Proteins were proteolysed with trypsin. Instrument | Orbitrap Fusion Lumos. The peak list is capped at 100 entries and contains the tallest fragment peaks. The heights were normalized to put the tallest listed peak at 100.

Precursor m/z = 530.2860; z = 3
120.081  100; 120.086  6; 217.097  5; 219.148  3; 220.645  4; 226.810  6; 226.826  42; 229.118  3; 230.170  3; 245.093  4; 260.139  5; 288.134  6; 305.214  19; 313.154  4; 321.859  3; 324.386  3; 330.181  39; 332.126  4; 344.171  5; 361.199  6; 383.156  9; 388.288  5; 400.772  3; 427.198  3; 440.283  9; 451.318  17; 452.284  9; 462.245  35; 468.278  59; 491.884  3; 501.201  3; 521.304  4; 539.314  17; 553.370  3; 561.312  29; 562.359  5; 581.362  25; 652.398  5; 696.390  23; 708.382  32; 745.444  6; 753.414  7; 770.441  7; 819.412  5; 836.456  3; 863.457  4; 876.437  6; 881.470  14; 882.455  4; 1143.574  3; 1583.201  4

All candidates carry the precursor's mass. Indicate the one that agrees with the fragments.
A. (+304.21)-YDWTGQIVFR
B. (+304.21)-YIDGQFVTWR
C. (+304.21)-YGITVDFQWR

B
Matches among the b and y ions: 1 for A, 9 for B and 2 for C.

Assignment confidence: 99%
Fragment annotation: 361.199 is y2 | 462.245 is y3 | 561.312 is y4 | 708.382 is y5 | 468.278 is b1 | 581.362 is b2 | 696.390 is b3 | 753.414 is b4 | 881.470 is b5 | 344.171 is y2-NH3 | 819.412 is y6-NH3 | 876.437 is y7-NH3 | 863.457 is b5-H2O | 440.283 is a1 | 553.370 is a2 | 229.118 is int ID | 260.139 is int TW-CO | 288.134 is int TW | 120.081 is imm F | 305.214 is whole tag